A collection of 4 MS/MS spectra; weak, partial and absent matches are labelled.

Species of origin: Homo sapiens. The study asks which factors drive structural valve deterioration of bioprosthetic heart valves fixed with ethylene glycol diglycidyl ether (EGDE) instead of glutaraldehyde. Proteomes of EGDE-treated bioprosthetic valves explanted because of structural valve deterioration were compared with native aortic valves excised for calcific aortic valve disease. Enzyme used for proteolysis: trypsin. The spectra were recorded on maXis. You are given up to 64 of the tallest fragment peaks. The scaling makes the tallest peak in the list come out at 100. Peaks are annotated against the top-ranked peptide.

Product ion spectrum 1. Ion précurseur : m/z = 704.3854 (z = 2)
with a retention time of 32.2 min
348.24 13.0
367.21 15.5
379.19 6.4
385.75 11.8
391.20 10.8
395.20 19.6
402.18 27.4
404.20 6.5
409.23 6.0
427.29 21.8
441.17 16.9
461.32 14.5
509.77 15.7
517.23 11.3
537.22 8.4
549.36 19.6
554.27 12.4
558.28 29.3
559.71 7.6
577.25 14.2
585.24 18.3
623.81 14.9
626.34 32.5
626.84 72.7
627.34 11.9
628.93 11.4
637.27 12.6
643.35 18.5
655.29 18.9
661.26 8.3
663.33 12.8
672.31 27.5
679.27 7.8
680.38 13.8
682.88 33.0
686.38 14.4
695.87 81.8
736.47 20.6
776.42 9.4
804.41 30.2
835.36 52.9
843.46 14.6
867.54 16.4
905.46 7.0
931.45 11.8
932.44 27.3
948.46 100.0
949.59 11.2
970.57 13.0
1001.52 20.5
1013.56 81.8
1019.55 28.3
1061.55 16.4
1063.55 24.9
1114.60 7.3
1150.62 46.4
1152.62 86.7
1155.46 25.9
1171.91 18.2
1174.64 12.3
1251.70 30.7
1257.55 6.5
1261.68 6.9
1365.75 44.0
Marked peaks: a3 (367.21); internal-NYL (391.20); b3 (395.20); internal-THY (402.18); internal-LILS (427.29); internal-YNYL (554.27); b4 (558.28); y10++ (626.34); b5-NH3 (655.29); b5 (672.31); p-NH3++ (695.87); y6 (736.47); b6 (835.36); b7-NH3 (931.45); b7 (948.46); y8 (1013.56); b8 (1061.55); y9 (1150.62); b9 (1174.64); b10 (1261.68)
What it could be:
1) (carb)-ITHYNYLILSK 75%

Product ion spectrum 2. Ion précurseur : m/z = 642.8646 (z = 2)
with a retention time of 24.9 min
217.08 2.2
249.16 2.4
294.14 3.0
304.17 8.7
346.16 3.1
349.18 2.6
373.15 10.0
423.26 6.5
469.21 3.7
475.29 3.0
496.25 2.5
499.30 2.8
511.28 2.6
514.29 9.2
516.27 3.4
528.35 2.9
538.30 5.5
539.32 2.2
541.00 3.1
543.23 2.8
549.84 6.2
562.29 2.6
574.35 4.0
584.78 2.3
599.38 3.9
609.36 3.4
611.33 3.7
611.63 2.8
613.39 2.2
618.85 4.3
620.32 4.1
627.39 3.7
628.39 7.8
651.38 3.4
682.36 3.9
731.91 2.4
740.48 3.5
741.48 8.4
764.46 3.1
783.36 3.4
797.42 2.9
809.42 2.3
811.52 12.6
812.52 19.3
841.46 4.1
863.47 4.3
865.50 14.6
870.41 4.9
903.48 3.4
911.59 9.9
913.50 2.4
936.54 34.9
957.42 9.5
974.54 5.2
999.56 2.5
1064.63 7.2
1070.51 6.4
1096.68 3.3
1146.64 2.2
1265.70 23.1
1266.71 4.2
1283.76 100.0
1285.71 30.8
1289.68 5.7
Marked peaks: b2 (349.18); y3 (423.26); y5 (651.38); y6 (764.46); y7 (865.50); y8 (936.54); y9 (1064.63)
What it could be:
1) (cam)-YKATLLDIYK 85%

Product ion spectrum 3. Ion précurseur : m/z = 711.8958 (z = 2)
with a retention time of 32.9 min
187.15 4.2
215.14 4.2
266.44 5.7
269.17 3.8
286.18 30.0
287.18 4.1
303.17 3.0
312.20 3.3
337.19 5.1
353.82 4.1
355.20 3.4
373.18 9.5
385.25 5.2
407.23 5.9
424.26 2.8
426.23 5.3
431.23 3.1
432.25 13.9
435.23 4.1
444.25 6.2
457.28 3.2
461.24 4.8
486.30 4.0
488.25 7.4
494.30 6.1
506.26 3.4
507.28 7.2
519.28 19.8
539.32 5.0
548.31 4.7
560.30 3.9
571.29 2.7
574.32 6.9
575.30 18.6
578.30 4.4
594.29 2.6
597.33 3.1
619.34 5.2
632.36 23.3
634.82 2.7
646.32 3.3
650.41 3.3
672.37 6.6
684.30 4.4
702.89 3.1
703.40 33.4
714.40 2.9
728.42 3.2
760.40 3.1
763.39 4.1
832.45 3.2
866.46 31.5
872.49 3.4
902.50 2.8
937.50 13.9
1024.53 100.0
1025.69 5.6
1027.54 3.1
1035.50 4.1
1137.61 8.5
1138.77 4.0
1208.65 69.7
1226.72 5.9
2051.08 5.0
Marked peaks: a2 (187.15); b2 (215.14); b3 (286.18); internal-LAIS (385.25); y4 (432.25); internal-ISAY (435.23); b5 (486.30); y5 (519.28); b6-H2O (539.32); y11-H2O++ (560.30); y6 (632.36); p-H2O++ (702.89); y7 (703.40); y8 (866.46); y9 (937.50); y10 (1024.53); y11 (1137.61); y12 (1208.65)
What it could be:
1) TLAISAYALSLGDK 99%
Peptide ends: one end was not made by the enzyme

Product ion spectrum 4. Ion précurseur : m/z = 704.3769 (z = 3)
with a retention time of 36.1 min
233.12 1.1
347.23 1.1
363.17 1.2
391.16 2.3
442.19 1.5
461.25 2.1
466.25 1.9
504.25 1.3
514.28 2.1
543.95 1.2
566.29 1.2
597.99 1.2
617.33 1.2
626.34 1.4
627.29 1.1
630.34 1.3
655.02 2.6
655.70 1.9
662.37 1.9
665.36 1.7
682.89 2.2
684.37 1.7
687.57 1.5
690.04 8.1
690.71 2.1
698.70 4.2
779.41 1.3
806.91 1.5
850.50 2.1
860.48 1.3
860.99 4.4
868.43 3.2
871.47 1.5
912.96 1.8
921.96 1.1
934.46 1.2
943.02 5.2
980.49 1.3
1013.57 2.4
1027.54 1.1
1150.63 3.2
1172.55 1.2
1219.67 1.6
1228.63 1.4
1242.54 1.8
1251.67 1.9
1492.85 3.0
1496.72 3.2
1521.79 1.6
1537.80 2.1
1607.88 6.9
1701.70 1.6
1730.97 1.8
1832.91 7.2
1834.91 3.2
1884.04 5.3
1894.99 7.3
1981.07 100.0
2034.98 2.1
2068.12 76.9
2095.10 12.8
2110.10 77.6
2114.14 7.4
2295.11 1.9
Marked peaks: y3 (347.23); a3 (363.17); b3 (391.16); b4 (504.25); y10-H2O++ (617.33); y10++ (626.34); y11++ (682.89); p-NH3+++ (698.70); y7 (850.50); y14++ (860.99); y8 (1013.57); y9 (1150.63); y10 (1251.67); y12 (1492.85); y13 (1607.88); y15 (1884.04); y16 (1981.07)
What it could be:
1) (carb)-SPYIDKITHYNYLILSK 85%